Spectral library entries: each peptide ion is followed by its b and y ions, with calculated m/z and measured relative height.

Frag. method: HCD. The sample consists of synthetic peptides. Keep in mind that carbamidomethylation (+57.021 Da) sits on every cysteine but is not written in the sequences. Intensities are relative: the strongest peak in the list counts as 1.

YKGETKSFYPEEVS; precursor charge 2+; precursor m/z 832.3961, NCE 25
106.05	0.03 (y1)
205.12	0.13 (y2)
292.17	0.30 (b2)
334.16	0.05 (y3)
349.19	0.01 (b3)
478.23	0.09 (b4)
543.26	0.01 (y9++)
552.77	0.03 (b9++)
560.26	0.62 (y5)
579.28	0.05 (b5)
601.30	0.04 (b10++)
665.82	0.16 (b11++)
707.37	0.11 (b6)
723.32	0.12 (y6)
730.34	1.00 (b12++)
750.86	0.05 (y13++)
779.87	0.98 (b13++)
794.40	0.03 (b7)
941.47	0.12 (b8)
957.42	0.01 (y8)
1085.52	0.02 (y9)
1104.54	0.55 (b9)
1186.56	0.05 (y10)
1201.59	0.01 (b10)
1330.63	0.05 (b11)
1372.63	0.15 (y12)
1459.67	0.07 (b12)

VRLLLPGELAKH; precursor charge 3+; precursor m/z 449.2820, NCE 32
156.08	0.64 (y1)
234.65	0.02 (y4++)
241.68	0.02 (b4++)
256.18	0.08 (b2)
284.17	0.11 (y2)
355.21	0.13 (y3)
369.26	0.17 (b3)
376.21	0.41 (y7++)
468.29	0.08 (y4)
482.34	1.00 (b4)
595.43	0.94 (b5)
597.34	0.10 (y5)
654.36	0.29 (y6)
749.50	0.09 (b7)
751.41	0.22 (y7)
878.55	0.07 (b8)

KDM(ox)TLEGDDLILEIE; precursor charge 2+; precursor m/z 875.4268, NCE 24
148.06	0.15 (y1)
261.14	0.60 (y2)
390.19	0.12 (y3)
391.16	0.01 (b3)
492.21	0.02 (b4)
503.27	0.18 (y4)
511.21	0.02 (b9++)
567.75	0.13 (b10++)
605.30	0.10 (b5)
616.36	0.03 (y5)
624.29	0.39 (b11++)
680.84	0.45 (b12++)
734.34	0.11 (b6)
745.36	1.00 (b13++)
791.36	0.01 (b7)
801.90	0.21 (b14++)
906.39	0.03 (b8)
1021.41	0.05 (b9)
1134.50	0.24 (b10)
1145.56	0.02 (y10)
1247.58	0.43 (b11)
1360.67	0.18 (b12)
1489.71	0.14 (b13)

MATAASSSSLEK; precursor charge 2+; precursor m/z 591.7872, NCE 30
203.08	0.71 (b2)
304.13	0.39 (b3)
375.17	0.09 (b4)
440.22	0.04 (y9++)
446.21	0.07 (b5)
476.27	0.08 (y4)
490.75	0.07 (y10++)
563.30	0.13 (y5)
650.34	0.19 (y6)
737.37	0.70 (y7)
808.40	1.00 (y8)
879.44	0.69 (y9)
980.49	0.86 (y10)
1051.53	0.34 (y11)

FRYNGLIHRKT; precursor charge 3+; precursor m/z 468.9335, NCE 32
120.07	0.11 (y1)
248.16	0.04 (y2)
271.16	0.28 (y4++)
291.15	0.04 (b4++)
304.18	0.04 (b2)
319.66	0.08 (b5++)
327.71	0.17 (y5++)
376.20	0.01 (b6++)
384.25	0.01 (y6++)
404.26	0.15 (y3)
467.24	0.01 (b3)
469.78	0.01 (y8++)
501.27	0.02 (b8++)
541.32	1.00 (y4)
551.31	0.05 (y9++)
579.32	0.04 (b9++)
581.28	0.05 (b4)
629.36	0.02 (y10++)
638.30	0.97 (b5)
643.37	0.07 (b10++)
654.40	0.56 (y5)
751.39	0.73 (b6)
767.49	0.01 (y6)
824.51	0.01 (y7)
864.47	0.12 (b7)

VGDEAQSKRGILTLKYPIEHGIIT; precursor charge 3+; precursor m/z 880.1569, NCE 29
120.07	0.01 (y1)
157.10	0.02 (b2)
233.15	0.05 (y2)
272.12	0.04 (b3)
401.17	0.03 (b4)
472.20	0.02 (b5)
540.31	0.05 (y5)
571.30	0.03 (b11++)
627.84	0.06 (b12++)
669.36	0.06 (y6)
678.37	0.05 (b13++)
734.91	0.08 (b14++)
798.96	0.17 (b15++)
879.49	0.20 (y8)
880.49	1.00 (b16++)
985.56	0.04 (b18++)
1042.56	0.10 (y9)
1050.08	0.06 (b19++)
1118.61	0.06 (b20++)
1147.12	0.04 (b21++)
1170.65	0.05 (y10)
1203.66	0.06 (b22++)
1254.68	0.03 (b12)
1384.78	0.02 (y12)
1468.81	0.03 (b14)

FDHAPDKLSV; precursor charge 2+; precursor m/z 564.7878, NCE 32
118.09	0.14 (y1)
205.12	0.64 (y2)
263.10	0.05 (b2)
318.20	0.03 (y3)
400.16	1.00 (b3)
406.19	0.11 (b7++)
433.74	0.57 (y8++)
446.30	0.11 (y4)
462.73	0.26 (b8++)
471.20	0.78 (b4)
491.25	0.18 (y9++)
506.25	0.23 (b9++)
561.32	0.04 (y5)
658.38	0.74 (y6)
683.28	0.18 (b6)
729.41	0.36 (y7)
811.37	0.24 (b7)
866.47	0.07 (y8)
924.46	0.11 (b8)
1011.49	0.03 (b9)

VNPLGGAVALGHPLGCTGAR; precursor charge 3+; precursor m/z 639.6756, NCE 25
214.12	0.24 (b2)
311.17	0.03 (b3)
416.21	0.03 (y8++)
424.26	0.03 (b4)
569.79	0.03 (y11++)
605.31	0.08 (y12++)
621.28	0.02 (y6)
654.85	0.07 (y13++)
690.36	0.03 (y14++)
718.88	0.15 (y15++)
747.39	0.80 (y16++)
803.93	0.15 (y17++)
831.41	0.12 (y8)
852.45	1.00 (y18++)
968.47	0.02 (y9)
1025.49	0.03 (y10)

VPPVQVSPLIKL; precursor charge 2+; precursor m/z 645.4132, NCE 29
197.13	0.21 (b2)
260.20	0.15 (y2)
294.18	0.03 (b3)
373.28	0.02 (y3)
393.25	0.02 (b4)
521.31	0.04 (b5)
547.35	0.09 (y10++)
583.42	0.05 (y5)
595.88	1.00 (y11++)
620.38	0.03 (b6)
670.45	0.04 (y6)
707.41	0.02 (b7)
769.52	0.03 (y7)
897.58	0.05 (y8)
917.55	0.04 (b9)
996.65	0.03 (y9)
1030.63	0.08 (b10)
1093.70	0.50 (y10)
1190.75	0.01 (y11)

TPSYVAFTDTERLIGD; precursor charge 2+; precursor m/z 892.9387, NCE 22
199.11	0.07 (b2)
286.14	0.04 (b3)
304.15	0.07 (y3)
417.23	0.03 (y4)
449.20	0.13 (b4)
548.27	0.28 (b5)
573.34	0.05 (y5)
619.31	0.18 (b6)
684.83	0.07 (b12++)
702.38	0.02 (y6)
741.37	0.46 (b13++)
766.38	0.10 (b7)
793.89	0.02 (y14++)
797.91	1.00 (b14++)
803.43	0.06 (y7)
826.42	0.17 (b15++)
842.41	0.09 (y15++)
867.42	0.04 (b8)
918.45	0.11 (y8)
982.45	0.04 (b9)
1019.50	0.22 (y9)
1166.57	0.23 (y10)
1212.54	0.01 (b11)
1237.61	0.38 (y11)
1336.67	0.12 (y12)
1368.64	0.02 (b12)
1481.73	0.06 (b13)
1499.74	0.03 (y13)
1586.77	0.03 (y14)

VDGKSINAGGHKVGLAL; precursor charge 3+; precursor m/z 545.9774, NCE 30
132.10	1.00 (y1)
203.14	0.62 (y2)
215.10	0.38 (b2)
244.13	0.03 (b5++)
272.12	0.04 (b3)
357.69	0.05 (b7++)
369.24	0.16 (y7++)
393.21	0.05 (b8++)
397.75	0.07 (y8++)
400.22	0.07 (b4)
426.26	0.11 (y9++)
461.78	0.12 (y10++)
518.80	0.09 (y11++)
575.34	0.08 (y12++)
582.81	0.11 (b12++)
600.41	0.12 (y6)
618.86	0.53 (y13++)
632.34	0.10 (b13++)
660.85	0.12 (b14++)
682.90	0.12 (y14++)
711.41	0.60 (y15++)
714.38	0.10 (b7)
717.40	0.39 (b15++)
737.47	0.08 (y7)
752.92	0.43 (b16++)
768.93	0.74 (y16++)
785.42	0.06 (b8)
794.49	0.11 (y8)
851.51	0.20 (y9)
922.55	0.08 (y10)
1236.71	0.03 (y13)

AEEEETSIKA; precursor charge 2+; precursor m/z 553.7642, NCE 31
201.09	0.90 (b2)
218.15	0.49 (y2)
330.13	0.13 (b3)
331.23	0.10 (y3)
418.27	0.17 (y4)
459.17	0.05 (b4)
519.31	0.28 (y5)
648.36	0.29 (y6)
776.29	0.04 (b7)
777.40	0.41 (y7)
906.44	1.00 (y8)
1017.47	0.06 (b9)
1035.48	0.08 (y9)